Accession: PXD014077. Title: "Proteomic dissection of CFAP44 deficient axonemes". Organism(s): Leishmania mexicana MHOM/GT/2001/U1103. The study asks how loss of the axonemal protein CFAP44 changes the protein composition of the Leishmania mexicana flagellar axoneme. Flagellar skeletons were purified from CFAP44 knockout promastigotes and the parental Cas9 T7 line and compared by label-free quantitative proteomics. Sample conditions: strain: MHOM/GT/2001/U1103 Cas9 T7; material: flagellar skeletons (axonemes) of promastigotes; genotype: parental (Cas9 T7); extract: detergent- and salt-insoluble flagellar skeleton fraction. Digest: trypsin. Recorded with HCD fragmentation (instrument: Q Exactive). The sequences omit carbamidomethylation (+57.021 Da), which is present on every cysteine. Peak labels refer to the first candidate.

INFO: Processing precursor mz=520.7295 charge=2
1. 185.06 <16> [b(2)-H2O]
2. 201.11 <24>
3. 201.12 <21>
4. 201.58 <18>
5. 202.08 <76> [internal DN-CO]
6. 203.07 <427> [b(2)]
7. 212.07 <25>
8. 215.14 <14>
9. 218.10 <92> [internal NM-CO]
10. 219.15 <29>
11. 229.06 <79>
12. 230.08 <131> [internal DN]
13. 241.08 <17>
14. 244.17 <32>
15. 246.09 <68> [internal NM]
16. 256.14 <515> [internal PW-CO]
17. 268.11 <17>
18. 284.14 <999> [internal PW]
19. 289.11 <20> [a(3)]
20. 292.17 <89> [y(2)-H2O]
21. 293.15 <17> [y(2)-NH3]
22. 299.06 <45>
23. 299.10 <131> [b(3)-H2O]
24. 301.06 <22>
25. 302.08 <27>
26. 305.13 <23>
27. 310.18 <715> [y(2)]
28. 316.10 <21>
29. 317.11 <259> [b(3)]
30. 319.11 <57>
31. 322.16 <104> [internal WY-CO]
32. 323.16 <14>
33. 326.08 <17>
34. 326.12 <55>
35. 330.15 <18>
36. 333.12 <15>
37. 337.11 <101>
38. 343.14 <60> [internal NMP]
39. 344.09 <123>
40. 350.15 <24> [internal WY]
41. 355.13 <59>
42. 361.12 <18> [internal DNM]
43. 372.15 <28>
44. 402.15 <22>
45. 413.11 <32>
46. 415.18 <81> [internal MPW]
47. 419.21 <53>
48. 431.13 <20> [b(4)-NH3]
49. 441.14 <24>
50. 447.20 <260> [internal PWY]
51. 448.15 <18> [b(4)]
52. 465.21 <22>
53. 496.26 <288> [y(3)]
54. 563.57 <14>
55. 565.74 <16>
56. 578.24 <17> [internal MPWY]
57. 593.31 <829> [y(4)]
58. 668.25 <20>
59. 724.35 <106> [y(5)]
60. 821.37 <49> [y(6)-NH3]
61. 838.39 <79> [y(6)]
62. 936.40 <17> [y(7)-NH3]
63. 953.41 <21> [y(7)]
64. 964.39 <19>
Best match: SDNMPWYK
Estimated confidence: almost certain
Molecular formula: C47H65N11O14S
Error: +1.1 ppm
Backbone bonds with an ion: 6 of 7
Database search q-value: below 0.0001
Measured neutral mass: 1039.444 Da
Residues whose order the peaks leave open: Y7-K8